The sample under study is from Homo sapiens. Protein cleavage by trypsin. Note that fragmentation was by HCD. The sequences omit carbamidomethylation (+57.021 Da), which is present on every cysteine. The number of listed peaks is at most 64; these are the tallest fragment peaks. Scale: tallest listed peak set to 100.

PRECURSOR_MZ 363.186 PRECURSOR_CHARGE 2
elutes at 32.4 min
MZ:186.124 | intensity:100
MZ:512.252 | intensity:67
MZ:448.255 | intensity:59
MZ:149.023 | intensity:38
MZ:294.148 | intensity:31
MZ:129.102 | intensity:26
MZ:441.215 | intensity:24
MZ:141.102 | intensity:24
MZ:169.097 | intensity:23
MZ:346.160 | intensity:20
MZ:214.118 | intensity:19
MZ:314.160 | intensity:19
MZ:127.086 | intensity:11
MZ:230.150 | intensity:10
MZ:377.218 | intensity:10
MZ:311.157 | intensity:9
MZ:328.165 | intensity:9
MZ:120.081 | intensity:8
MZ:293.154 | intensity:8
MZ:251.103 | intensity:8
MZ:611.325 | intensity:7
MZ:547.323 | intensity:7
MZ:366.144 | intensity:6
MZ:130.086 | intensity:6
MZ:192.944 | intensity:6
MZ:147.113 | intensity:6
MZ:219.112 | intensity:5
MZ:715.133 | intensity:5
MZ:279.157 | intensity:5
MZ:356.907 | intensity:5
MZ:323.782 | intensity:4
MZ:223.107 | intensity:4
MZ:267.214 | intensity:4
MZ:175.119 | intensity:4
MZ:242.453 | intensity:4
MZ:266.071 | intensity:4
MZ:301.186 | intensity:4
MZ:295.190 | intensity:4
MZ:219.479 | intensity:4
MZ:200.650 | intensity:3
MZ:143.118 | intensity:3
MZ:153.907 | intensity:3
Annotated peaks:
mz,ion
147.113,y1+ +K
294.148,y2+ +M[+15.9949]
441.215,y3+ +F
512.252,y4+ +A
611.325,y5+ +V
214.118,b2+ +NV
129.102,y1-H2O+
130.086,y1-NH3+
230.150,y2-CH4SO+
377.218,y3-CH4SO+
448.255,y4-CH4SO+
547.323,y5-CH4SO+
186.124,a2+
219.112,int(AF)
120.081,imm(F)
First choice: NVAFM[+15.9949]K [high, 99%]
PTMs: oxidation on M5
Formula: C32H52N8O9S
Intensity explained: 62%
Protein's organism: Homo sapiens